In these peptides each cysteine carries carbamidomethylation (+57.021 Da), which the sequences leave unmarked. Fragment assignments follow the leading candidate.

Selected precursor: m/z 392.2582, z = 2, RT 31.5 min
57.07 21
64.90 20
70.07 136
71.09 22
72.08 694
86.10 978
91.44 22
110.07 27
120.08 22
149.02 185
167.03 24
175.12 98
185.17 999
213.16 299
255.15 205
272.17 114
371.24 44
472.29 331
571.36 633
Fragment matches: y1 = 175.12; y2 = 272.17; y3 = 371.24; y4 = 472.29; y5 = 571.36; b2 = 213.16; y2-NH3 = 255.15; a2 = 185.17; immonium P = 70.07; immonium V = 72.08; immonium L/I = 86.10
Assignment: VIVTVPR [0.50]; alternatively VLVTVPR [0.50]
These differ only by I and L, which have the same mass.

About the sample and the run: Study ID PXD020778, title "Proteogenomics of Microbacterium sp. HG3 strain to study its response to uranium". In terms of species, the sample is from Microbacterium sp. The protease here was trypsin. Data were collected on Q Exactive HF.